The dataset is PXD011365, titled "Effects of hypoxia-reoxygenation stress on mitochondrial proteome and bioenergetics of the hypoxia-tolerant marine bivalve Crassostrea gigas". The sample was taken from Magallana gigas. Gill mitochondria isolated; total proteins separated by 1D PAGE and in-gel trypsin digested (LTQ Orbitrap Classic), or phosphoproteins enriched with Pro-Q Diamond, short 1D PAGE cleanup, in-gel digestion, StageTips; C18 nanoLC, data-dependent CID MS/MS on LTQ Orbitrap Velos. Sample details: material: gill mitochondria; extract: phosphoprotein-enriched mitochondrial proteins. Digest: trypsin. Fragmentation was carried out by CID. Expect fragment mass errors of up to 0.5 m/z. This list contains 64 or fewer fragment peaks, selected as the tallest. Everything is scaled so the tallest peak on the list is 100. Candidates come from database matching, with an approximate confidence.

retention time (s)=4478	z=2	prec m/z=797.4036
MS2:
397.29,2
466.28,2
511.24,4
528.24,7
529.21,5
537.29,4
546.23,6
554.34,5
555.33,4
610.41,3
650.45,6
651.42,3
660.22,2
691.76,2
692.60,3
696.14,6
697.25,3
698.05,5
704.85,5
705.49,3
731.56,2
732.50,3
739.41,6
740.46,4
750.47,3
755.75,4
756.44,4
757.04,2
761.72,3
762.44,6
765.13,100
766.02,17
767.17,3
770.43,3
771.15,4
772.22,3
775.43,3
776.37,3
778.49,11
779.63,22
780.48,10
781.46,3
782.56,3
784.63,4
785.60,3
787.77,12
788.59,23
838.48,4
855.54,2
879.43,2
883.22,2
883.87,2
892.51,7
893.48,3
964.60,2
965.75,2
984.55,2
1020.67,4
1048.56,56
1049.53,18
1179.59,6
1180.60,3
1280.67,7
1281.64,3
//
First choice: NAQTMPLVEYTAQK
Est. probability: 99%
Molecular formula: C69H112N18O23S | Calculated mass: 1592.7868 Da | Precursor error: +3.6 ppm | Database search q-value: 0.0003 | Neutral mass: 1592.793 Da | Stretches of unproven order: N1-Q3, P6-L7, Y10-K14
Marked peaks: 610.41 = y5; 1048.56 = y9; 1179.59 = y10; 1280.67 = y11; 546.23 = b5; 756.44 = b7; 855.54 = b8; 984.55 = b9; 528.24 = b5-H2O; 788.59 = p-H2O^2; 1049.53 = y9 isotope; 1180.60 = y10 isotope; 1281.64 = y11 isotope